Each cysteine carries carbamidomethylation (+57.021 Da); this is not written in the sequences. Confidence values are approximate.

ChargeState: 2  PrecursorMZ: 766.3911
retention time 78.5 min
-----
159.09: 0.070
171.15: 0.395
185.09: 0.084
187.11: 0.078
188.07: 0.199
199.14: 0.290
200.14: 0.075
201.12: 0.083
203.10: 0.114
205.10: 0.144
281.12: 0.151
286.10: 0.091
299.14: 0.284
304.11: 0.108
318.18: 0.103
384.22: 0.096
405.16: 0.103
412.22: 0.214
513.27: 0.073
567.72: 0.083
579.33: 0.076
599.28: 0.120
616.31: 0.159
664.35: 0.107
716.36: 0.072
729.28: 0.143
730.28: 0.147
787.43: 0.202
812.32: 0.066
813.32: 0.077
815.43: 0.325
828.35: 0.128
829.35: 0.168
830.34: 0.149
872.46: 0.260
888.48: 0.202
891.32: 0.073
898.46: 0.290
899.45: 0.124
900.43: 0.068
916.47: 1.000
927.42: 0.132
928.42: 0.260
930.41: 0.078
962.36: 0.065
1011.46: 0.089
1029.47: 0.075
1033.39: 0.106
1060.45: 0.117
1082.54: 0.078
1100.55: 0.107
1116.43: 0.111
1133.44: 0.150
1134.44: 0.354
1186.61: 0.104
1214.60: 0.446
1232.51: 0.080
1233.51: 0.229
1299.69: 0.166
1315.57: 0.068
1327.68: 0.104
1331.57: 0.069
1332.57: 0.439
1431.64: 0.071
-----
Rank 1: ELRETSVTPSNLW 0.99
Modifications: none
Theoretical neutral mass: 1530.7678 Da
Bonds covered: 6 of 12
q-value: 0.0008
Source protein: Golgi reassembly-stacking protein 2 (GORASP2, Q9H8Y8)
Residues: 78-90
Taxon: Homo sapiens
What each peak is:
159.09 imm W
205.10 y1
281.12 internal-PSN-H2O
299.14 internal-PSN
318.18 y2
412.22 internal-PSNL
599.28 y5-NH3
616.31 y5
664.35 b12++
716.36 b6
787.43 a7
815.43 b7
888.48 a8
898.46 b8-H2O
899.45 b8-NH3
916.47 b8
1082.54 b10-H2O
1100.55 b10
1186.61 a11
1214.60 b11
1299.69 a12
1327.68 b12

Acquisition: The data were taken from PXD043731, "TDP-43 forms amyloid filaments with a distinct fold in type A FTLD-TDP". Material from Homo sapiens was analysed. Protein digestion was performed with chymotrypsin. Which instrument and fragmentation? Orbitrap Eclipse and HCD.